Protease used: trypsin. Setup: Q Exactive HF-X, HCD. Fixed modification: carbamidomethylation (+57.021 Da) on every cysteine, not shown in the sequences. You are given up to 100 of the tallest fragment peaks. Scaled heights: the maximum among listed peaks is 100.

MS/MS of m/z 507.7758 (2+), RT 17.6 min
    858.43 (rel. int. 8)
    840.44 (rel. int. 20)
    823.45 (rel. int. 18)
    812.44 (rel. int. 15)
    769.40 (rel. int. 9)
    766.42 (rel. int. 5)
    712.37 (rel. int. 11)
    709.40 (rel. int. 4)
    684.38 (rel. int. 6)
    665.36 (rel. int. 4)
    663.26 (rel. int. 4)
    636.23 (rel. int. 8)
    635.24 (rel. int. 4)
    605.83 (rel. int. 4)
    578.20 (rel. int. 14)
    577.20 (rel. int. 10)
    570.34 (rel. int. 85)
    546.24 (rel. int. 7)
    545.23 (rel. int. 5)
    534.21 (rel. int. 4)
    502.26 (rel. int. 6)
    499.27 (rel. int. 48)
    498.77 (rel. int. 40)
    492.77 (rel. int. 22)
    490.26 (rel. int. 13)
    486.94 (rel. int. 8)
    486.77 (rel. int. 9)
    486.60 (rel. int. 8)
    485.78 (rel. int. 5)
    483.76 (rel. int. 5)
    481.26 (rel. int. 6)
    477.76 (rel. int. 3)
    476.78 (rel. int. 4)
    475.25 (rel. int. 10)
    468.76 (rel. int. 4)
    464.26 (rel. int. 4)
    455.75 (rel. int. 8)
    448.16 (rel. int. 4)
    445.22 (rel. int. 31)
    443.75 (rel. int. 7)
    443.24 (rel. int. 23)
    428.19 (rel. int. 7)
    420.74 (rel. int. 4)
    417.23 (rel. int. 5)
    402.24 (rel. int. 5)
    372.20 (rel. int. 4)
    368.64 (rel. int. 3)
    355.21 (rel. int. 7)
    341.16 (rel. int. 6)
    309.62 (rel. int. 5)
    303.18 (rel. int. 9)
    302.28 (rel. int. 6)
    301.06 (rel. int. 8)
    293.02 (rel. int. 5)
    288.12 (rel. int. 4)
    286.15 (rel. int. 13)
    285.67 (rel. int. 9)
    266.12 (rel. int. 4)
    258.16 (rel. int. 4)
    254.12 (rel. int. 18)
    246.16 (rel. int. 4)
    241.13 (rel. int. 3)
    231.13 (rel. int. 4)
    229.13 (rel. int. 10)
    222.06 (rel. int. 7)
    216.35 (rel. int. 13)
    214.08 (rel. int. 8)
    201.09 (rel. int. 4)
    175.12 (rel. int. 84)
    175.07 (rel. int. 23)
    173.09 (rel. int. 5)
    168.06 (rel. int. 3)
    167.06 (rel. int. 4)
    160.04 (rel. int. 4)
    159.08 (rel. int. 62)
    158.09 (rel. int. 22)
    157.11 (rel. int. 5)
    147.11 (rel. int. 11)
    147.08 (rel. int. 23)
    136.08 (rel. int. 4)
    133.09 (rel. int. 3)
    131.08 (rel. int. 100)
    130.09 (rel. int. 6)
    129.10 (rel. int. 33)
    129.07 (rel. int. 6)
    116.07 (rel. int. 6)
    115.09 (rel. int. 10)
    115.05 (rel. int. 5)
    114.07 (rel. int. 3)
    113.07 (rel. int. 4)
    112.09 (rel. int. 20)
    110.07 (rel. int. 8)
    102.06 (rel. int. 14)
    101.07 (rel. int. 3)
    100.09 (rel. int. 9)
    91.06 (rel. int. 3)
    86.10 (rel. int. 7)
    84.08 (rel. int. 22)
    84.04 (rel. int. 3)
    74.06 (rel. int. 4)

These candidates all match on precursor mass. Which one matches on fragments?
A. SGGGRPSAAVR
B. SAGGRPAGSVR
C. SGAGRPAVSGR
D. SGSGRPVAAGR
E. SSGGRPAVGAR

Answer: E

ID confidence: confident, 99%
Annotated peaks: 101.07 (internal GA-CO); 112.09 (imm(R-NH3)); 115.05 (internal GG); 129.07 (internal GA); 147.08 (a2); 157.11 (y1-H2O); 158.09 (y1-NH3); 175.07 (b2); 175.12 (y1); 214.08 (b3-H2O); 229.13 (y2-NH3); 246.16 (y2); 285.67 (y6²⁺); 286.15 (y3-NH3); 303.18 (y3); 355.21 (y7-NH3²⁺); 402.24 (y4); 420.74 (y9²⁺); 428.19 (b5-NH3); 445.22 (b5); 455.75 (y10-NH3²⁺); 464.26 (y10²⁺); 498.77 (parent-H2O²⁺); 499.27 (parent-NH3²⁺); 570.34 (y6); 684.38 (a8); 712.37 (b8); 766.42 (y8-NH3); 769.40 (b9); 812.44 (a10); 823.45 (y9-NH3); 840.44 (b10)